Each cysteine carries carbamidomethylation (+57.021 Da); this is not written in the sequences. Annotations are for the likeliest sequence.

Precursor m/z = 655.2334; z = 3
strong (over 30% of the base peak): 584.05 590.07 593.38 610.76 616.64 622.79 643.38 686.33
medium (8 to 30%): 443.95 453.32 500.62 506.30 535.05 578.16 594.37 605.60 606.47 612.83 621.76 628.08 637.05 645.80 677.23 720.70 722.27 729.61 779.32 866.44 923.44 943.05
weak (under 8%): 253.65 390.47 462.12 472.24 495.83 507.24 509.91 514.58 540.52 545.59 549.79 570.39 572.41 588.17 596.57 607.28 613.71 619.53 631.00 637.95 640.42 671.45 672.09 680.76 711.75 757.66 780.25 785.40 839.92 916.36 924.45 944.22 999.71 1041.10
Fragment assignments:
| m/z | ion |
|---|---|
| 506.30 | y4 |
| 722.27 | y6 +ES |
| 779.32 | y7 +G |
| 866.44 | y8 +S |
| 923.44 | y9 +G |
| 645.80 | y12^2 +SS(+79.97)I |
| 549.79 | b9^2 |
| 621.76 | b11^2 +SG |
| 686.33 | b12^2 +E |
| 453.32 | y9-H2O^2 |
| 640.42 | y13-H3PO4^2 |
| 472.24 | b8-H3PO4^2 |
| 500.62 | b9-H3PO4^2 |
| 612.83 | b11-H2O^2 |
| 677.23 | b12-H2O^2 |
| 720.70 | b13-H2O^2 |
| 593.38 | y5 or b10^2 |
| 637.05 | y12-H2O^2 or b12-H3PO4^2 |
| 729.61 | b14-H3PO4^2 or b13^2 |
| 622.79 | parent-H3PO4^3 |
| 507.24 | y4+i |
| 780.25 | y7+i |
| 924.45 | y9+i |
Suggested sequence: T(+79.97)HS(+79.97)TSSS(+79.97)IGSGESPFSR
Confidence in the match: 0.20
Other possibilities: T(+79.97)HS(+79.97)TSS(+79.97)SIGSGESPFSR, probability 0.15; T(+79.97)HS(+79.97)TS(+79.97)SSIGSGESPFSR, probability 0.10; THS(+79.97)T(+79.97)SS(+79.97)SIGSGESPFSR, probability 0.05; something unlisted, probability 0.50
Too few site-determining ions to place the modification firmly.

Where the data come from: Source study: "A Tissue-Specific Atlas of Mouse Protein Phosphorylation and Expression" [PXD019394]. Derived from Mus musculus. Proteins were proteolysed with trypsin. Fragmentation by CID; spectra measured on LTQ Orbitrap. Fragment masses are of low resolution, good to about 0.5 m/z.